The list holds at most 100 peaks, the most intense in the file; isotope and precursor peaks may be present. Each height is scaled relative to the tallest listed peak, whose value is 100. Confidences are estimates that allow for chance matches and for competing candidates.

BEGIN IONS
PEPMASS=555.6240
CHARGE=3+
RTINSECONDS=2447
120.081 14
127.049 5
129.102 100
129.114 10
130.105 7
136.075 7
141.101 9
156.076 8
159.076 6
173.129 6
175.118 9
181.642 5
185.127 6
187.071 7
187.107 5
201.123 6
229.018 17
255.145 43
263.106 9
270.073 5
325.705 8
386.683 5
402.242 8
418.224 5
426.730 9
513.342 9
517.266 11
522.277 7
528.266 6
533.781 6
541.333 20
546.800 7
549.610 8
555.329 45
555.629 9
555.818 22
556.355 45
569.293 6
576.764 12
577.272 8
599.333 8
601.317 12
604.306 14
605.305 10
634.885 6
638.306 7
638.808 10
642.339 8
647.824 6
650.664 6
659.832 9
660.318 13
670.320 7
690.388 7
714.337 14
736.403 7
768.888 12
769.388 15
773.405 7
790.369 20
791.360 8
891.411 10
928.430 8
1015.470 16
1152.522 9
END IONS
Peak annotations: 255.145 y2; 528.266 y5; 714.337 y7; 928.430 y9; 1015.470 y10; 1152.522 y11; 576.764 y11²⁺; 768.888 y15²⁺; 513.342 b5; 325.705 b6²⁺; 426.730 b8²⁺; 533.781 b10²⁺; 569.293 b11²⁺; 659.832 y13-H2O²⁺; 418.224 b8-NH3²⁺; 604.306 b12-NH3²⁺; 647.824 b13-NH3²⁺; 549.610 precursor-H2O³⁺; 769.388 y15²⁺+i
Putative peptide: KTVAIHSDVDASSVHV
Confidence: very strong
Close rivals: -
Chemical formula: C71H117N21O25 | Precursor error: -1.7 ppm | Matched intensity: 27% | Cleavages seen: 9 of 15 | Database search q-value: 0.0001 | Protein's organism: Homo sapiens | Neutral mass: 1663.850 Da

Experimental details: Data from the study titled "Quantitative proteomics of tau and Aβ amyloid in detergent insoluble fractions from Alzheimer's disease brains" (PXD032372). Source species: Homo sapiens. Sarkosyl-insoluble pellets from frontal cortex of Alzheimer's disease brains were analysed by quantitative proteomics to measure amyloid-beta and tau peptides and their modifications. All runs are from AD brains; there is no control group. Sample details: material: frontal cortex; clinical group: Alzheimer's disease. Proteolytic enzyme: Lys-N. Fragmentation by HCD; spectra measured on Orbitrap Eclipse.